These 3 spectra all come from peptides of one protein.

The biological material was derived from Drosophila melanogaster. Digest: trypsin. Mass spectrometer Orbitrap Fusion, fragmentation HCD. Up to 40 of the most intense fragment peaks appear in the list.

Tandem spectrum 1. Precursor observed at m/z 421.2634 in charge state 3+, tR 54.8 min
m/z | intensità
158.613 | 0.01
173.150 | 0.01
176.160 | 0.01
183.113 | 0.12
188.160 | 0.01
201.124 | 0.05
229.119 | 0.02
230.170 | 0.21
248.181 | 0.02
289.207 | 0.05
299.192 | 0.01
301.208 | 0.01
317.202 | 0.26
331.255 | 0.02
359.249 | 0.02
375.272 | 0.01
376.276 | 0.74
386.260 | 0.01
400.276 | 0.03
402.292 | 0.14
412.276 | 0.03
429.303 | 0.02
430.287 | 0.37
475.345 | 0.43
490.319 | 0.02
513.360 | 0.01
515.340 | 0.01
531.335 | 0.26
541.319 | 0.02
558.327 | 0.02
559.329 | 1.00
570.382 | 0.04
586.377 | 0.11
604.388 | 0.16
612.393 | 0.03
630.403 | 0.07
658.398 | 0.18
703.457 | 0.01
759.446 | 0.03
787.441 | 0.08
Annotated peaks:
- 376.276: y1 +K(+229.16)
- 475.345: y2 +V
- 604.388: y3 +E
- 703.457: y4 +V
- 317.202: b1 +(+229.16)-S
- 430.287: b2 +L
- 559.329: b3 +E
- 658.398: b4 +V
- 787.441: b5 +E
- 359.249: y1-NH3
- 586.377: y3-H2O
- 412.276: b2-H2O
- 541.319: b3-H2O
- 289.207: a1
- 402.292: a2
- 531.335: a3
- 630.403: a4
- 759.446: a5
- 201.124: internal EV-CO
- 229.119: internal EV
- 230.170: cleaved tag
Putative IDs:
1. (+229.16)-SLEVEVK(+229.16), 0.99

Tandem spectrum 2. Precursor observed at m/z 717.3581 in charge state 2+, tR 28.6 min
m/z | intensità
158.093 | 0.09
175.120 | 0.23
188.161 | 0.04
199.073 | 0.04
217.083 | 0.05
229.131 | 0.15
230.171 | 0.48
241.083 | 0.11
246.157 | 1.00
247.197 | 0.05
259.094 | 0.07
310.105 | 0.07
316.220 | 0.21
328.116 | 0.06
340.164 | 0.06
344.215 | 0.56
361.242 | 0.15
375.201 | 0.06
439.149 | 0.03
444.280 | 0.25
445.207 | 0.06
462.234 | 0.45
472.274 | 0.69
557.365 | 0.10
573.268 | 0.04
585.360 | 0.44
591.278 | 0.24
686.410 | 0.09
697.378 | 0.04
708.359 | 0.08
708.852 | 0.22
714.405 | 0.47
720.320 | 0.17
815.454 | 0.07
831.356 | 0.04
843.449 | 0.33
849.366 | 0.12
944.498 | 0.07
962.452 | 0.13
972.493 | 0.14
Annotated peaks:
- 175.120: y1 +R
- 246.157: y2 +A
- 375.201: y3 +E
- 462.234: y4 +S
- 591.278: y5 +E
- 720.320: y6 +E
- 849.366: y7 +E
- 962.452: y8 +L
- 344.215: b1 +(+229.16)-N
- 472.274: b2 +Q
- 585.360: b3 +L
- 714.405: b4 +E
- 843.449: b5 +E
- 972.493: b6 +E
- 158.093: y1-NH3
- 229.131: y2-NH3
- 445.207: y4-NH3
- 573.268: y5-H2O
- 831.356: y7-H2O
- 697.378: b4-NH3
- 316.220: a1
- 444.280: a2
- 557.365: a3
- 686.410: a4
- 815.454: a5
- 944.498: a6
- 708.359: precursor-H2O^2
- 708.852: precursor-NH3^2
- 199.073: internal ES-H2O
- 217.083: internal ES
- 241.083: internal EE-H2O
- 259.094: internal EE
- 230.171: cleaved tag
Putative IDs:
1. (+229.16)-NQLEEESEAR, 0.99

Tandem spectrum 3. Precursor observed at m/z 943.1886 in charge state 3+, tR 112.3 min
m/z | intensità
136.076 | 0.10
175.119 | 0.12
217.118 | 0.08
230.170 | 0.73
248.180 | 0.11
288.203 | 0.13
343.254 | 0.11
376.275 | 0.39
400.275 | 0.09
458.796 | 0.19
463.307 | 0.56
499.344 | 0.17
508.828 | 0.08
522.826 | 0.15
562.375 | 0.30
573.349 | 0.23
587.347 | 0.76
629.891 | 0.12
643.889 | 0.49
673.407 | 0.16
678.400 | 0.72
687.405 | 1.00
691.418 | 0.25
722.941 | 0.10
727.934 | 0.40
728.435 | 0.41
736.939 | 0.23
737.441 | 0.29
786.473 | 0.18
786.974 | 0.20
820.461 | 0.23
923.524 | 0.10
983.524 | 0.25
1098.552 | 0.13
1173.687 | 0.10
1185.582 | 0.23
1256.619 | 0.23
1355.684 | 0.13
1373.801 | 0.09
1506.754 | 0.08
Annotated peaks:
- 376.275: y1 +K(+229.16)
- 463.307: y2 +S
- 562.375: y3 +V
- 691.418: y4 +E
- 820.461: y5 +E
- 983.524: y6 +Y
- 1098.552: y7 +D
- 1185.582: y8 +S
- 1256.619: y9 +A
- 1355.684: y10 +V
- 458.796: b4^2
- 522.826: b5^2 +Q
- 1173.687: b6 +E
- 587.347: b6^2
- 643.889: b7^2 +L
- 1373.801: b8 +S
- 687.405: b8^2
- 736.939: b9^2 +V
- 786.473: b10^2 +V
- 673.407: y4-H2O
- 678.400: b8-H2O^2
- 727.934: b9-H2O^2
- 136.076: Imm-Y
- 230.170: cleaved tag
- 728.435: b9-H2O^2 13C
- 737.441: b9^2 13C
- 786.974: b10^2 13C
Putative IDs:
1. (+229.16)-SK(+229.16)LEQELSVVASDYEEVSK(+229.16), 0.99

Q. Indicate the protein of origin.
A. Paramyosin, long form (Prm, P35415).

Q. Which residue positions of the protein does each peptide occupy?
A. NQLEEESEAR (274-283), SKLEQELSVVASDYEEVSK (658-676), SLEVEVK (715-721).

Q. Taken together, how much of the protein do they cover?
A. The covered part amounts to 36 of 879 residues (4%).